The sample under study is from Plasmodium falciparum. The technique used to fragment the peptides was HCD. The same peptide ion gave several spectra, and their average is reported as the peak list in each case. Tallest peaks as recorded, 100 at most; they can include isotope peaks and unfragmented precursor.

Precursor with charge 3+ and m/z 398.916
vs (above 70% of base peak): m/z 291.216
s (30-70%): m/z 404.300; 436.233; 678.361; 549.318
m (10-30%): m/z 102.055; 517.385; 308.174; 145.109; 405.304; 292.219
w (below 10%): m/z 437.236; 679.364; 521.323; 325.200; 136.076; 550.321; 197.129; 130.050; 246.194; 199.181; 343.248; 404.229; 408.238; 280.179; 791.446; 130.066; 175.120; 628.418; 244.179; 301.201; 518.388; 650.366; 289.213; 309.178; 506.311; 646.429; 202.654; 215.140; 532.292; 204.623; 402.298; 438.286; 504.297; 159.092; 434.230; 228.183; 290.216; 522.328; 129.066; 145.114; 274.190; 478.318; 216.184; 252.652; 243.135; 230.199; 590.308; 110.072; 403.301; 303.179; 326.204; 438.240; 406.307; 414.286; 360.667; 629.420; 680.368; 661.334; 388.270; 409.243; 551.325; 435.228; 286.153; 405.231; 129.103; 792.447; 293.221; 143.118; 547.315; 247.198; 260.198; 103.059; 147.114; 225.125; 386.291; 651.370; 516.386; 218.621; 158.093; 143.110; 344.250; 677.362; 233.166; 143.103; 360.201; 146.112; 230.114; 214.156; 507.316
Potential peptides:
- (itraq4)-YQLEIIK(itraq4) 0.99
Chemical formula: C51[13C]6H95N11[15N]2O14
Intensity explained: 80%
Species: Plasmodium falciparum
Order taken from the database: none
Ion assignments:
291.22	y1+
404.30	y2+
202.65	y2++
517.39	y3+
646.43	y4+
308.17	b1+
436.23	b2+
549.32	b3+
678.36	b4+
791.45	b5+
274.19	y1-NH3+
386.29	y2-H2O+
628.42	y4-H2O+
532.29	b3-NH3+
661.33	b4-NH3+
280.18	a1+
408.24	a2+
521.32	a3+
650.37	a4+
215.14	int. LE-CO
225.13	int. LE-H2O
243.14	int. LE
102.06	imm E
136.08	imm Y
145.11	intact tag
103.06	imm E iso1
146.11	intact tag iso1
292.22	y1+ iso1
293.22	y1+ iso2
309.18	b1+ iso1
405.30	y2+ iso1
406.31	y2+ iso2
409.24	a2+ iso1
437.24	b2+ iso1
438.24	b2+ iso2
518.39	y3+ iso1
522.33	a3+ iso1
550.32	b3+ iso1
551.33	b3+ iso2
629.42	y4-H2O+ iso1
651.37	a4+ iso1
679.36	b4+ iso1
680.37	b4+ iso2
792.45	b5+ iso1